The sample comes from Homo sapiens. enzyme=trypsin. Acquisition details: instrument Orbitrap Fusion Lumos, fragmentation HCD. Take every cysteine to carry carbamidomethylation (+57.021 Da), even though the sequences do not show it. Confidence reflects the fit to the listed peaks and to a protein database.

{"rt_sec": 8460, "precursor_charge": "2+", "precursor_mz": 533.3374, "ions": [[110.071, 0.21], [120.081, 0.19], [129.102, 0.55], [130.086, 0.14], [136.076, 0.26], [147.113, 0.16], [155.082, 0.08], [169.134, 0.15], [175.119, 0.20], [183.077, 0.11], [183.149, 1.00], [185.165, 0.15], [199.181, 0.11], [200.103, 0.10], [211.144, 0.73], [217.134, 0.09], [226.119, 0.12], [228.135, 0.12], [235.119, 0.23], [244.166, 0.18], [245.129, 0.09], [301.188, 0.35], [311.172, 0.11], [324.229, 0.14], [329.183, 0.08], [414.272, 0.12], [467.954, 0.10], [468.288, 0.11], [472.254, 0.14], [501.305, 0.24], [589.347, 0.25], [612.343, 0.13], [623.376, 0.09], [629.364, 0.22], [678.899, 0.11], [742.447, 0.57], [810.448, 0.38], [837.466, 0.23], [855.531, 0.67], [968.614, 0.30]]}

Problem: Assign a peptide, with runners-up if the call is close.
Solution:
1. PLILQSLGPK (very high)

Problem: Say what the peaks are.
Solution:
147.11 → y1
244.17 → y2
301.19 → y3
414.27 → y4
501.31 → y5
629.36 → y6
742.45 → y7
855.53 → y8
968.61 → y9
211.14 → b2
324.23 → b3
129.10 → y1-H2O
130.09 → y1-NH3
612.34 → y6-NH3
183.15 → a2
155.08 → GP internal
311.17 → LQS-H2O internal
329.18 → LQS internal

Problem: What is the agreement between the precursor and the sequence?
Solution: Theoretical m/z 533.3370; mass error +0.8 ppm.

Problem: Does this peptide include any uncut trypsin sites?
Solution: No.

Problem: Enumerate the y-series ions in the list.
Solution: y1, y2, y3, y4, y5, y6, y7, y8 and y9.